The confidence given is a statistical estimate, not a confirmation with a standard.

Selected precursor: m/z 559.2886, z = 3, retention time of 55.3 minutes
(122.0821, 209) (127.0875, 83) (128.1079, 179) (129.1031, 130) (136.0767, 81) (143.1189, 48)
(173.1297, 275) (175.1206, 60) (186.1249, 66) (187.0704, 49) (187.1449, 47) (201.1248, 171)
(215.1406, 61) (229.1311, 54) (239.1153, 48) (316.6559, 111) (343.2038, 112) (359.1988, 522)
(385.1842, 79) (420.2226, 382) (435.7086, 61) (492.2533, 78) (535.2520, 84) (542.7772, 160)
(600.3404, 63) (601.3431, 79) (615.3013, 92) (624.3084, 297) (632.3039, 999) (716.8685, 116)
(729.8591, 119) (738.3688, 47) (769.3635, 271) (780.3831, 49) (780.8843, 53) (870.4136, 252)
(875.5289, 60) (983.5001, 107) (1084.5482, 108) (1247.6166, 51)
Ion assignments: 136.0767 [imm Y], 173.1297 [a2], 175.1206 [y1], 187.1449 [int TL-28], 201.1248 [b2], 215.1406 [int TL], 229.1311 [int GK(+43.01)], 239.1153 [int TH], 316.6559 [y6^2+], 385.1842 [y7^2+], 420.2226 [y4], 435.7086 [y8^2+], 492.2533 [y9^2+], 535.2520 [y5], 542.7772 [y10^2+], 615.3013 [y11-18^2+], 624.3084 [y11^2+], 632.3039 [y6], 729.8591 [y13-17^2+], 738.3688 [y13^2+], 769.3635 [y7], 780.3831 [y14-17^2+], 780.8843 [y14-17^2+ iso1], 870.4136 [y8], 983.5001 [y9], 1084.5482 [y10], 1247.6166 [y11]
Call: VTGK(+43.01)YTLTHPDGTSR (probable, 85%); alternatively (+43.01)-VTGKYTLTHPDGTSR (unlikely, 5%)
Same sequence; the site is what is uncertain.
Molecular formula: C71H114N22O25 | Calculated mass: 1674.8325 Da | Error: +6.8 ppm | Backbone bonds with an ion: 10 of 14

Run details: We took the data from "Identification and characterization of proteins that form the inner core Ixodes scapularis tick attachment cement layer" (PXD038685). Species listed for the study: Ixodes scapularis and Oryctolagus cuniculus. Conditions of this sample: extract: urea protein extract, trypsin digest. Protease: trypsin. The instrument was Q Exactive HF.